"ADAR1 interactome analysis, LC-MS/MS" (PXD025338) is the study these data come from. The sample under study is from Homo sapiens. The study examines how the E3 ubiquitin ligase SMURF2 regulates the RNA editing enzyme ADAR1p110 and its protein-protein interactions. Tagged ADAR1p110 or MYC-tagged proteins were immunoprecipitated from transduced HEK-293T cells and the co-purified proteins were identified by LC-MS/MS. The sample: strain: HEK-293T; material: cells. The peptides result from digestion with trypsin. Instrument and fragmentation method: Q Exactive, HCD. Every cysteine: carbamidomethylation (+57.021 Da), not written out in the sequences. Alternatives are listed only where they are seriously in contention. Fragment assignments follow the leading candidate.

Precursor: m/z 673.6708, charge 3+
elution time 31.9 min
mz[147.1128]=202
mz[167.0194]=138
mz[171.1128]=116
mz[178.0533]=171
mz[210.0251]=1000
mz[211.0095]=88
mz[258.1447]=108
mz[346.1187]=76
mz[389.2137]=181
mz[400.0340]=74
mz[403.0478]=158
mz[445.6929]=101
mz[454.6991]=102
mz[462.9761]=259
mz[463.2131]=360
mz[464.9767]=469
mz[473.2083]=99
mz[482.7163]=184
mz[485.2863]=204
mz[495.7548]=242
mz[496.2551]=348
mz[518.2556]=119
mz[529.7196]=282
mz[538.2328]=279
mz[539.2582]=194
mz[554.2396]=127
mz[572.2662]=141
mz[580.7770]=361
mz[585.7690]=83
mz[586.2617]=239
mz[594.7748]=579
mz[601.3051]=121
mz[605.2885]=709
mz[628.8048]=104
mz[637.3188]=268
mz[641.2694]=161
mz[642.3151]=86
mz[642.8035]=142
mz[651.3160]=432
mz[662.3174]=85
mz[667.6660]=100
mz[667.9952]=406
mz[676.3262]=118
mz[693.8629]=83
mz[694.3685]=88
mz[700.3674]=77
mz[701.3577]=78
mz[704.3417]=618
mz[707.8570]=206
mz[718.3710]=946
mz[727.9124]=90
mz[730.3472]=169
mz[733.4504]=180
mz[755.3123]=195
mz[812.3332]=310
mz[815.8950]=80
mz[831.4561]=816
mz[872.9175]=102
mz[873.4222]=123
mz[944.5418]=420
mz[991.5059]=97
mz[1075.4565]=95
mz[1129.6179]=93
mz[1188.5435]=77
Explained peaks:
718.3710	y6
831.4561	y7
605.2885	y5
594.7748	b10^2
651.3160	b11^2
944.5418	y8
667.9952	prec-NH3^3
529.7196	b9-NH3^2
538.2328	b9^2
586.2617	b10-NH3^2
707.8570	b12^2
147.1128	y1
389.2137	y3
730.3472	b6
642.8035	b11-NH3^2
873.4222	b15^2 13C
601.3051	b5
518.2556	y4
258.1447	y2-NH3
872.9175	b15^2
445.6929	b7^2
667.6660	prec-H2O^3
473.2083	b4
1075.4565	b9
1129.6179	y10
642.3151	b11-H2O^2
585.7690	b10-H2O^2
815.8950	b14^2
700.3674	y6-H2O
1188.5435	b10
346.1187	int. CGQ
Interpretation: SNRDKECGQLLISENQK, 0.99
Modifications: only the fixed ones
Chemical formula: C81H139N27O31S
Bonds covered: 12 of 16
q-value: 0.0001
Taxon: Homo sapiens
Precursor neutral mass: 2017.991 Da